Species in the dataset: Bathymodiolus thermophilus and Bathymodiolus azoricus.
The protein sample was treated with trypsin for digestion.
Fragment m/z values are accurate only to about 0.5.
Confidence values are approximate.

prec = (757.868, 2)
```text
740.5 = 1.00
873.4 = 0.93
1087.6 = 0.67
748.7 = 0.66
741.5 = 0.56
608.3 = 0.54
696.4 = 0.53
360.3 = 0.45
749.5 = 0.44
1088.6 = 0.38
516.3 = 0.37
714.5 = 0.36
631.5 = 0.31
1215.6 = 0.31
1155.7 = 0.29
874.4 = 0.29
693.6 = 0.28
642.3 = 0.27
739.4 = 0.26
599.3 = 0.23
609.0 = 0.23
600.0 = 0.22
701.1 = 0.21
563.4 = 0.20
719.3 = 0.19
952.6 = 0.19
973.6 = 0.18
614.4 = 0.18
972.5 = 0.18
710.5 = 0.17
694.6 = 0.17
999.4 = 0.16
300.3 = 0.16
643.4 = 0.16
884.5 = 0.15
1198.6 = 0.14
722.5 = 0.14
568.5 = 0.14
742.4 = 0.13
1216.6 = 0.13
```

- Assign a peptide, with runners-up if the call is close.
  {"LWQDVNQDGVGQR": "99%"}

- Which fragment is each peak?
  b2: 300.3
y3: 360.3
y5: 516.3
y11-18(2+): 599.3
y11(2+): 608.3
a5: 614.4
y6: 631.5
b5: 642.3
b6-17: 739.4
prec-18(2+): 748.7
y8: 873.4
y8+i: 874.4
b7: 884.5
y9: 972.5
b8: 999.4
y10: 1087.6
y10+i: 1088.6
b10: 1155.7
y11-17: 1198.6
y11: 1215.6
y11+i: 1216.6

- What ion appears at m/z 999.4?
  The peak at m/z 999.4 is assigned to b8, which represents the first 8 residues (LWQDVNQD), charge 1+.

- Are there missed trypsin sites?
  None present.

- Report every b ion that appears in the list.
  b2, b5, b7, b8 and b10.

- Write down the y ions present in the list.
  y3, y5, y6, y8, y9, y10 and y11.